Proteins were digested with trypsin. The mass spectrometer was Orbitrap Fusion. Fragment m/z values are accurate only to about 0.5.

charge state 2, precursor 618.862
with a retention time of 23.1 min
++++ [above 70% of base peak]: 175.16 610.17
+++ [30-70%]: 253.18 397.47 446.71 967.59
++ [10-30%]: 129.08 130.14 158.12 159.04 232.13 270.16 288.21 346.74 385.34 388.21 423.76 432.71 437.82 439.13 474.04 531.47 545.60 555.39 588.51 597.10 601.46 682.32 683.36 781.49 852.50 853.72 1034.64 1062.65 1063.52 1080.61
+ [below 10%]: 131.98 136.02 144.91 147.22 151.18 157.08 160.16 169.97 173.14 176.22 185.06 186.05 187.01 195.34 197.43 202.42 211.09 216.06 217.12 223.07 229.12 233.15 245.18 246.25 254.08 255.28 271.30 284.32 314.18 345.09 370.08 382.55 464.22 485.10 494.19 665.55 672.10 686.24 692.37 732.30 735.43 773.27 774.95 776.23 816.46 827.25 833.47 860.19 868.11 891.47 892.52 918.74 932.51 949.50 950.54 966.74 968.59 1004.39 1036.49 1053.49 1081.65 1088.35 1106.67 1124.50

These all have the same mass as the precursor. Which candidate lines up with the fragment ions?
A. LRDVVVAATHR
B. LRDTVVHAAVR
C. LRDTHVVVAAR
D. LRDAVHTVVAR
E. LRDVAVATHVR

D
Count of matched b and y ions: 9 for A, 10 for B, 8 for C, 18 for D and 9 for E.

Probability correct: 99%
Assigned peaks: {"610.17": "parent-H2O^2", "175.16": "y1", "967.59": "y9", "446.71": "b8^2", "253.18": "b2-NH3", "397.47": "b7^2", "852.50": "y8", "346.74": "b6^2", "682.32": "y6", "1062.65": "b10", "555.39": "b5", "385.34": "b3", "270.16": "b2", "781.49": "y7", "1034.64": "a10", "158.12": "y1-NH3", "968.59": "y9 iso1", "157.08": "y1-H2O", "1106.67": "y10-NH3", "892.52": "b8", "949.50": "y9-H2O", "692.37": "b6", "246.25": "y2"}